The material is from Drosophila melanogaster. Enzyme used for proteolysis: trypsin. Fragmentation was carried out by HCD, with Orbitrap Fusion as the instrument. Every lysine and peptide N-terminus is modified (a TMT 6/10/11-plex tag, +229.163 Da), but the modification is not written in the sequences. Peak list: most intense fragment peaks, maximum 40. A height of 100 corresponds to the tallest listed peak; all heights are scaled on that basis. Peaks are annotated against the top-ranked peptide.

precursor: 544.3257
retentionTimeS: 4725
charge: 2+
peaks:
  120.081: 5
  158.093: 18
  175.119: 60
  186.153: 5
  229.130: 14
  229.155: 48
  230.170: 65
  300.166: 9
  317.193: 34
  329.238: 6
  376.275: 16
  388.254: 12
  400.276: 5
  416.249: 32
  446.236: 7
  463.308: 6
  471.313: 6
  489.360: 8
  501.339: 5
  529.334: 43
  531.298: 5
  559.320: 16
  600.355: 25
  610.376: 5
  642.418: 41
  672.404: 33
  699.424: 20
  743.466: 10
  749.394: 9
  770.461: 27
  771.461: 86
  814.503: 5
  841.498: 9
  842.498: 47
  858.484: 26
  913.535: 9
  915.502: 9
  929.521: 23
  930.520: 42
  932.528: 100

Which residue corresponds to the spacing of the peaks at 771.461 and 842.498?
The separation is 71.037, consistent with alanine (A) at residue mass 71.037.

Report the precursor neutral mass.
Mass (neutral) 1086.637 Da, computed as (m/z − 1.00728) × 2.

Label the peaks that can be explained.
158.093: y1-NH3
175.119: y1
229.130: y2-NH3
230.170: tag ion
300.166: y3-NH3
317.193: y3
388.254: a1
416.249: b1
446.236: y4
501.339: a2
529.334: b2
559.320: y5
642.418: b3
672.404: y6
743.466: a4
771.461: b4
814.503: a5
842.498: b5
913.535: b6

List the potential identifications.
1) WLLEAAR (confidence 99%)

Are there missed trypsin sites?
None were missed.

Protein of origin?
Small ribosomal subunit protein uS7m (mRpS7, Q9VKX4), residues 163 to 169.